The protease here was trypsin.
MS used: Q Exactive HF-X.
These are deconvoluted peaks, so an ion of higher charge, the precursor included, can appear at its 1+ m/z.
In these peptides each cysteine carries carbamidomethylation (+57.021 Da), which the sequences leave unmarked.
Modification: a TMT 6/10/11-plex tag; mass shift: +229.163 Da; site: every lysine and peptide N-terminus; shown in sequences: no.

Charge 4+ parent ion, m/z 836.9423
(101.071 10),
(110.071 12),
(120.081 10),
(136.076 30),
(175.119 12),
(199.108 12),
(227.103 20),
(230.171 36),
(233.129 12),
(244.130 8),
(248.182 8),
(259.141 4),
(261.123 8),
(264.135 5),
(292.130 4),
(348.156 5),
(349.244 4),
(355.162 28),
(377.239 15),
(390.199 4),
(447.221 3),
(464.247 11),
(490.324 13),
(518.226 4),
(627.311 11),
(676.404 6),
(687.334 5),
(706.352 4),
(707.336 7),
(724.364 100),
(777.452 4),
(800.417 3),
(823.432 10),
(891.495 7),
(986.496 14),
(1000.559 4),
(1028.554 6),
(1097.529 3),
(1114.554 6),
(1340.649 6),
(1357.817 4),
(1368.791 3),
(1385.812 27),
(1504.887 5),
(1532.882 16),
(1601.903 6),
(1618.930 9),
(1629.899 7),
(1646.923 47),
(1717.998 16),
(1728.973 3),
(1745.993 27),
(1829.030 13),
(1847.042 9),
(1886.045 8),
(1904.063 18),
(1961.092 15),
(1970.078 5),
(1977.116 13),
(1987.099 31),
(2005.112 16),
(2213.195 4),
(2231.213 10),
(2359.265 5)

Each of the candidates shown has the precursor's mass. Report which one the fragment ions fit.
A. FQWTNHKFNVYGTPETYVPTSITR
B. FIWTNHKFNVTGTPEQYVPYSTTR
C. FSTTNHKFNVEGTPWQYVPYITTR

B = FIWTNHKFNVTGTPEQYVPYSTTR. A count of matched b and y ions gives 2 for A, 23 for B and 2 for C.

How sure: 99%
Ions assigned: imm. Q (101.071), imm. H (110.071), imm. F (120.081), imm. Y (136.076), y1 (175.119), internal-TP (199.108), internal-PE (227.103), cleaved tag (230.171), internal-PY-CO (233.129), y2-NH3 (259.141), internal-PY (261.123), internal-QY-CO (264.135), internal-QY (292.130), internal-PYS (348.156), a1 (349.244), internal-PEQ (355.162), b1 (377.239), y4-NH3 (447.221), y4 (464.247), b2 (490.324), internal-PEQY (518.226), y5 (627.311), b3 (676.404), y6-H2O (706.352), y6-NH3 (707.336), y6 (724.364), b4 (777.452), y7 (823.432), b5 (891.495), y8 (986.496), a6 (1000.559), b6 (1028.554), y9-NH3 (1097.529), y9 (1114.554), y11 (1340.649), a7 (1357.817), b7-NH3 (1368.791), b7 (1385.812), a8 (1504.887), b8 (1532.882), a9 (1618.930), b9-NH3 (1629.899), b9 (1646.923), a10 (1717.998), b10-NH3 (1728.973), b10 (1745.993), b11-H2O (1829.030), b11 (1847.042), b12-H2O (1886.045), b12 (1904.063), a13 (1977.116), b13-H2O (1987.099), b13 (2005.112), b15-H2O (2213.195), b15 (2231.213), b16 (2359.265)